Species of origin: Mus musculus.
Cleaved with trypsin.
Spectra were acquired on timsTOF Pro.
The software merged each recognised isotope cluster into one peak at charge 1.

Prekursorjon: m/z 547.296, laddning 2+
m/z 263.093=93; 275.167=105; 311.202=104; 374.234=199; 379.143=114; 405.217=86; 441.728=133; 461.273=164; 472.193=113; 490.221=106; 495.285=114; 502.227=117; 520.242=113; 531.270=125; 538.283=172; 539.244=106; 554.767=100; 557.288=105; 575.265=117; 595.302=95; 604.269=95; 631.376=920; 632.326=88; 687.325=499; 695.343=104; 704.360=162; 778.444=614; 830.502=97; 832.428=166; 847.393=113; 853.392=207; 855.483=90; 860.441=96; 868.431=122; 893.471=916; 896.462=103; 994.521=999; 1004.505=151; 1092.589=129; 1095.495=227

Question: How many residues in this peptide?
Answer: Peptide length = 10 residues.

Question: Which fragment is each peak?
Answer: 275.17 y2 | 374.23 y3 | 461.27 y4 | 631.38 y6 | 778.44 y7 | 893.47 y8 | 994.52 y9 | 520.24 b5 | 502.23 b5-18 | 538.28 precursor-18^2

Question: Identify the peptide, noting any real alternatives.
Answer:
  VTDFGLSVQK, 0.99

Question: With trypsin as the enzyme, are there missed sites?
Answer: Zero missed sites.

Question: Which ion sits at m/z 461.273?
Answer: The signal at m/z 461.273 corresponds to y4, namely the last 4 residues (SVQK), charge 1+.

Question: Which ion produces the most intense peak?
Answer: m/z 994.521 = y9; the last 9 residues (TDFGLSVQK), charge 1+.